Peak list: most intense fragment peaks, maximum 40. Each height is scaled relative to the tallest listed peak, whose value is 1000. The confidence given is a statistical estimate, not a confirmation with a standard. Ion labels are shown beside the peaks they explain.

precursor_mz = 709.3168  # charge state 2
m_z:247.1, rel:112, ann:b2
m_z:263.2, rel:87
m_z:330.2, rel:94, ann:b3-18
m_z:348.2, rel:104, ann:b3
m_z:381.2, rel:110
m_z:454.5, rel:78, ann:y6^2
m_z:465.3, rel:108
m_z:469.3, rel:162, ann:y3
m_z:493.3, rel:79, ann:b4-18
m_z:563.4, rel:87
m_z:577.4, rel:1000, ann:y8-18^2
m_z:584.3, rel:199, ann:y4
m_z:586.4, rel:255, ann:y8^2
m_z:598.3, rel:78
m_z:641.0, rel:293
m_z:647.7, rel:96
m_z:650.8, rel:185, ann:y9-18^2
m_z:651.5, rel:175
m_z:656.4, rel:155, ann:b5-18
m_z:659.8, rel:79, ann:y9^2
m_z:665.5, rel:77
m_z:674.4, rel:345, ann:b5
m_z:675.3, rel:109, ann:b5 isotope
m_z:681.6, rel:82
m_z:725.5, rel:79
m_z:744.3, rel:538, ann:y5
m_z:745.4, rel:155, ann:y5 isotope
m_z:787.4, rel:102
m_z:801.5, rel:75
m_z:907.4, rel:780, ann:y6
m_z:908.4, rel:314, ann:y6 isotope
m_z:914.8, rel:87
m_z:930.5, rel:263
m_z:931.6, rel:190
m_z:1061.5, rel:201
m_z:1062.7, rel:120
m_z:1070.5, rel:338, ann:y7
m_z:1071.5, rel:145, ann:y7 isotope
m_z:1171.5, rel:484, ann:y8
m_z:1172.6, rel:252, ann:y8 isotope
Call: VFTYYC[Carbamidomethyl]DFFR (0.99)
Chemical formula: C69H88N14O17S; Cleavages seen: 7 of 9; Observed mass: 1416.619 Da; Order taken from the database: F8-R10

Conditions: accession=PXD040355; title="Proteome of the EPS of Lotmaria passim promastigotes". The study characterises the protein composition of extracellular polymeric substances (EPS) with extracellular vesicles secreted by promastigotes of the honeybee trypanosomatid parasite Lotmaria passim. EPS from late-log cultures was collected by ultracentrifugation and profiled by LC-MS/MS, and the protein list was compared with published vesicle proteomes of other trypanosomatids. The proteins underwent trypsin digestion. Instrument: LTQ Orbitrap Velos, CID. Expect fragment mass errors of up to 0.5 m/z.